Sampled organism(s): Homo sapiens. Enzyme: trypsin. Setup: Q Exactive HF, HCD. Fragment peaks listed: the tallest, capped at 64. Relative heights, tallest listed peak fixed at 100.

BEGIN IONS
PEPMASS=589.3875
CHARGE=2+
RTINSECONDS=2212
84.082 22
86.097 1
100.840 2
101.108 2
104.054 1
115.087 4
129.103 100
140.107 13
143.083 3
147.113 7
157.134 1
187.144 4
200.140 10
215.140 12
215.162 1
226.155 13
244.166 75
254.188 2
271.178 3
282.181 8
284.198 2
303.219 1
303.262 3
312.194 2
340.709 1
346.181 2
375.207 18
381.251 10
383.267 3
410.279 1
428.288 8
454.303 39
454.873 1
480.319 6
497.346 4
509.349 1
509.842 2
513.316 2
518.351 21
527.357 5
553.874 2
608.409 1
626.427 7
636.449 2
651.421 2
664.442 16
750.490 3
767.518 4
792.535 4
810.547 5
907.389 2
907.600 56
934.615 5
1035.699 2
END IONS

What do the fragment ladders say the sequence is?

Precursor m/z 589.3875 at 2+ works out to 1176.760 Da neutral mass.

Reading the y ions from the C-terminus, with water plus a proton (19.018) as the start:
y1 147.113: +128.095 = K
y2 244.166: +97.053 = P
y ion 428.288: +184.122 = perhaps A + L/I (order unknown)
y ion 527.357: +99.069 = V
y ion 626.427: +99.070 = V
y ion 810.547: +184.120 = perhaps A + L/I (order unknown)
y ion 907.600: +97.053 = P
y ion 1035.699: +128.099 = K
From the last y ion to the intact peptide (MH+): 142.07 = a gap consistent with A + A

b ladder as read from the N-terminus, with a proton (1.007) as the base:
b2 143.083: +142.076 = a gap consistent with A + A
b3 271.178: +128.095 = K
b ion 651.421: +380.243 = an open gap
b ion 750.490: +99.069 = V
b ion 934.615: +184.125 = perhaps A + L/I (order unknown)
Last b -> MH+ - H2O (whole peptide): 225.14 = perhaps K + P (order unknown)

Partial sequence: <gap 142.076>KP<gap 184.120>VV<gap 184.125>PK.

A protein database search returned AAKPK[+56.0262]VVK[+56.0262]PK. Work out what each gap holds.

AA weighs 142.074, for the gap of 142.076.
K[+56.0262] weighs 184.121, for the gap of 184.120.
K[+56.0262] weighs 184.121, for the gap of 184.125.
Peptide mass: 1176.759 Da (calculated).

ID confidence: fairly confident
Marked peaks: 147.113 [y1] | 244.166 [y2] | 428.288 [y3] | 527.357 [y4] | 626.427 [y5] | 810.547 [y6] | 907.600 [y7] | 454.303 [y7++] | 1035.699 [y8] | 518.351 [y8++] | 553.874 [y9++] | 143.083 [b2] | 271.178 [b3] | 651.421 [b6] | 750.490 [b7] | 934.615 [b8] | 129.103 [y1-H2O] | 226.155 [y2-H2O] | 410.279 [y3-H2O] | 509.349 [y4-H2O] | 509.842 [y8-NH3++] | 115.087 [a2] | 200.140 [int AK] | 254.188 [int PK[+56.0262]-CO] | 282.181 [int PK[+56.0262]] | 284.198 [int K[+56.0262]V] | 381.251 [int PK[+56.0262]V] | 383.267 [int K[+56.0262]VV] | 480.319 [int PK[+56.0262]VV] | 664.442 [int PK[+56.0262]VVK[+56.0262]] | 84.082 [imm. K-NH3] | 101.108 [imm. K]